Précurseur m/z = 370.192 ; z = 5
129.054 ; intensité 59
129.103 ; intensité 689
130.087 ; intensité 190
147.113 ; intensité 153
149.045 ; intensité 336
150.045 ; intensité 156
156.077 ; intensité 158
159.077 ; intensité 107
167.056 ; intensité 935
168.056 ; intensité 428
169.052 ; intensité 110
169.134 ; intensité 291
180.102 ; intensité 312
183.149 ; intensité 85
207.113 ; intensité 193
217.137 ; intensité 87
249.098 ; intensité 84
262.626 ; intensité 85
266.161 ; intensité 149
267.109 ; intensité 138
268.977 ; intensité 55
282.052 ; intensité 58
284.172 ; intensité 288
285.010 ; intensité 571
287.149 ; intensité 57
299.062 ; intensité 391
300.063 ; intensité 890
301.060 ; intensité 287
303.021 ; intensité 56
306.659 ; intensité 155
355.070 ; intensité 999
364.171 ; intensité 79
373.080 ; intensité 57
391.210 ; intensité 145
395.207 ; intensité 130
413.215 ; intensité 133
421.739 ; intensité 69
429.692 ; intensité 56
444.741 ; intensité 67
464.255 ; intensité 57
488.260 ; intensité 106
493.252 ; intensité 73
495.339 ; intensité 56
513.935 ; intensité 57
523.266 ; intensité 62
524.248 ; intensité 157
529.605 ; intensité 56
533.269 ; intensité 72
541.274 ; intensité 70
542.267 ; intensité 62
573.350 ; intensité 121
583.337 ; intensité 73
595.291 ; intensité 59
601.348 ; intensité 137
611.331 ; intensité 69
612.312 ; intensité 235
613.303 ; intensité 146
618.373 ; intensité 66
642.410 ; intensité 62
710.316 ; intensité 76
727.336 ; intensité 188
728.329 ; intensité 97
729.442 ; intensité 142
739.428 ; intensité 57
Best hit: LM[Oxidation]SFRPIKMDAQEHK, moderate; LMSFRPIKM[Oxidation]DAQEHK, very low
Source protein: Beta-crystallin B1 (CRYBB1, P53674) | Protein positions: 136-150
Peaks accounted for for the first candidate:
129.103 y1-H2O
284.172 y2
612.312 y5
207.113 y3++
130.087 y1-NH3
727.336 y6
524.248 y4-NH3
306.659 y5++
147.113 y1
266.161 y2-H2O
391.210 int(SFR)
413.215 y3
395.207 y3-H2O
488.260 int(SFRP)
262.626 y4-NH3++
364.171 y6++
710.316 y6-NH3
541.274 y4
523.266 y4-H2O
529.605 y13+++
429.692 y7++
495.339 int(RPIK)

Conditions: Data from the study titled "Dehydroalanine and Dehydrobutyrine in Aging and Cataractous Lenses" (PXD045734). The sample was taken from Homo sapiens. Sample details: material: lens fiber cells; extract: urea-soluble fraction; lens region: inner nucleus. Enzymatic digestion was performed using trypsin. MS instrument: Q Exactive | fragmentation: HCD.